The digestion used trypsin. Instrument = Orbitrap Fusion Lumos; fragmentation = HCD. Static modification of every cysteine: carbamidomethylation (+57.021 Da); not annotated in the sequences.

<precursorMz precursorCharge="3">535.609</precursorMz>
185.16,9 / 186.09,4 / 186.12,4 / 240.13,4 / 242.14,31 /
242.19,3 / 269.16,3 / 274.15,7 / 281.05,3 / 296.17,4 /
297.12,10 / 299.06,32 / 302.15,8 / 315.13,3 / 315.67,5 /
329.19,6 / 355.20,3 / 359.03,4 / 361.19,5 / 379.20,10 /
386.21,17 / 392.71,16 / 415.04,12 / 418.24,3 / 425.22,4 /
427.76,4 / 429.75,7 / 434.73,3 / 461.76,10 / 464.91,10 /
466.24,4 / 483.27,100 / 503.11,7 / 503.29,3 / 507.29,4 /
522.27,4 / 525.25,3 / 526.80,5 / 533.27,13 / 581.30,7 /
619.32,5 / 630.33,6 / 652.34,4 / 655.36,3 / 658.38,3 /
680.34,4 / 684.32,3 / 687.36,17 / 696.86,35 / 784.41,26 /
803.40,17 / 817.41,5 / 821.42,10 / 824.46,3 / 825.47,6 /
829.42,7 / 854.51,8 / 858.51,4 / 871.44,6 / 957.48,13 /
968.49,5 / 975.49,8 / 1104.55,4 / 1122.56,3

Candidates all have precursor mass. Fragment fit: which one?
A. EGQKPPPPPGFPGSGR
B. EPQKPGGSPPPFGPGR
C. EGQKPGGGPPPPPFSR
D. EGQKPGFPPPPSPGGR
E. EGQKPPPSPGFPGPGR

Choice E, EGQKPPPSPGFPGPGR. Number of matched b and y ions: 5 for A, 9 for B, 2 for C, 4 for D and 16 for E.

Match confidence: 0.99
Assignments: 186.09 internal GQ, 242.14 y5^2, 297.12 b3-18, 302.15 internal PGF, 315.13 b3, 315.67 y6^2, 329.19 y3, 379.20 internal PPPS, 386.21 y4, 392.71 y8^2, 425.22 b4-18, 466.24 y5-17, 483.27 y5, 522.27 b5-18, 533.27 y11^2, 619.32 b6-18, 630.33 y6, 687.36 y7, 784.41 y8, 803.40 b8-18, 821.42 b8, 871.44 y9, 957.48 b10-18, 968.49 y10, 975.49 b10, 1104.55 b11-18, 1122.56 b11